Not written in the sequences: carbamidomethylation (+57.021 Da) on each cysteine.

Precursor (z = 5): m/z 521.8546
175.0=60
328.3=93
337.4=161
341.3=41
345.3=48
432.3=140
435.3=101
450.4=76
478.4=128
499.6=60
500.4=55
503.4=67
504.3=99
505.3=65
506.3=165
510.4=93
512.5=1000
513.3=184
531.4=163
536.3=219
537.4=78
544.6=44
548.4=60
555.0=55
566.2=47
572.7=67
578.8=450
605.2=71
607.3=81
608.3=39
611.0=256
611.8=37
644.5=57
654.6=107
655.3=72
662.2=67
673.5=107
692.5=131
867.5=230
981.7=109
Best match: EMHNHLLFSHQQCAPMLVSPTK
Match confidence: very likely
Alternative assignments: none
Formula: C113H177N33O32S3
Cleavages seen: 6 of 21
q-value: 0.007
From protein: A-kinase anchor protein 7-like phosphoesterase domain-containing protein (Tb11.01.5460, Q382E8)
Protein positions: 91-112
Precursor neutral mass: 2604.237 Da
Peak annotations:
y3-NH3+ 328.3
y3+ 345.3
y4+ 432.3
y5+ 531.4
b14+++ 578.8
y11-H2O++ 607.3
b15+++ 611.0
y6+ 644.5
b17+++ 692.5
b14++ 867.5
b16++ 981.7

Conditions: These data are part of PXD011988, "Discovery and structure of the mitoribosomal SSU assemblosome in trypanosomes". The material is from Trypanosoma brucei brucei TREU927. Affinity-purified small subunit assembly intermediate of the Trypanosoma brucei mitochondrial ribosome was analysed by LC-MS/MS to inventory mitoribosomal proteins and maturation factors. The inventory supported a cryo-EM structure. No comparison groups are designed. Sample conditions: strain: TREU927; material: affinity-purified mitoribosomal small subunit assembly intermediate. Protease: trypsin. The spectra were recorded on LTQ Orbitrap Elite. Fragment m/z values are accurate only to about 0.5.